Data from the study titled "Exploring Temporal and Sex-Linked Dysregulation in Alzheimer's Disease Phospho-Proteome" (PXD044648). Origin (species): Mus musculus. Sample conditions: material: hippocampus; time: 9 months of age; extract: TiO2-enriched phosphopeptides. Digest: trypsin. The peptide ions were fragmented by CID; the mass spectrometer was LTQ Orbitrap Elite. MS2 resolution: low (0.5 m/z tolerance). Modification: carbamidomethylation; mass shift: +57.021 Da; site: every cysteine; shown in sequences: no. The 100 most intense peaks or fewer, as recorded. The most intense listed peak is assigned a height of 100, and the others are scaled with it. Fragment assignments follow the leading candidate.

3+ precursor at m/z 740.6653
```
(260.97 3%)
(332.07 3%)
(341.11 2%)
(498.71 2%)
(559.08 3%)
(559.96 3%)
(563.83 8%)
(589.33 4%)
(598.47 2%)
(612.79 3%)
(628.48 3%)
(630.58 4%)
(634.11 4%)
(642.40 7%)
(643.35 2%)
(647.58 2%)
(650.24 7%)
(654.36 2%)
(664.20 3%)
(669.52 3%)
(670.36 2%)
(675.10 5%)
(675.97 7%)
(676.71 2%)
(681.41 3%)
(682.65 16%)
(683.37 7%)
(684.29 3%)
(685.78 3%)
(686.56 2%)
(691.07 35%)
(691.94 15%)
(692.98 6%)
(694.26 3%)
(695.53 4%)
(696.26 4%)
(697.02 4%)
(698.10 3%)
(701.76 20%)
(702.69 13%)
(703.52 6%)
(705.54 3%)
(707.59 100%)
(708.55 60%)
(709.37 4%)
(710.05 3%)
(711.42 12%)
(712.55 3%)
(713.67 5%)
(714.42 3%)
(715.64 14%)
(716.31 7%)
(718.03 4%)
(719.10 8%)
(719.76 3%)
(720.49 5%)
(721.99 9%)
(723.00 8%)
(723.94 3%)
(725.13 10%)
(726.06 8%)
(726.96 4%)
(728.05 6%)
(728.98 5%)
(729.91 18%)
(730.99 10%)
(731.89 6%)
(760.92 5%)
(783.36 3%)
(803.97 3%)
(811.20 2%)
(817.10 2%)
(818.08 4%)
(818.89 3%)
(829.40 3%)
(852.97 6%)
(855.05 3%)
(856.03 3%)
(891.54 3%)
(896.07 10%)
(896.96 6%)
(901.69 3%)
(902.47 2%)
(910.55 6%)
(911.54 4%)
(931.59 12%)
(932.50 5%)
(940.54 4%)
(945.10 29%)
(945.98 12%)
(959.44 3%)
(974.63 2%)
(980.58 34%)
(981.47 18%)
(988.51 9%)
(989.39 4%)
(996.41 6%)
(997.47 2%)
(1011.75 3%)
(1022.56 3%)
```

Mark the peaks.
{"683.37": "y7", "996.41": "y10 +PSE", "945.10": "y17²⁺", "980.58": "y18²⁺ +A", "332.07": "b3 +IM[+15.9949]A", "563.83": "b10-H3PO4²⁺", "720.49": "b13-H3PO4²⁺", "891.54": "b17-H3PO4²⁺", "988.51": "b19-H3PO4²⁺", "896.07": "b16-H2O²⁺ or y17-H3PO4²⁺", "931.59": "y18-H3PO4²⁺ or b17-H2O²⁺", "707.59": "p-H3PO4³⁺", "684.29": "y7 iso1", "997.47": "y10 iso1"}

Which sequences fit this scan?
IM[+15.9949]APPERDMS[+79.9663]PSEGDVAPPK (highly likely)

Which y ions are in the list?
y7, y10, y17 and y18.

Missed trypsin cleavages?
The number of missed sites is 1: after R7.

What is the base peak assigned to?
The peak at m/z 707.59 belongs to p-H3PO4³⁺, i.e. the whole peptide after loss of phosphoric acid.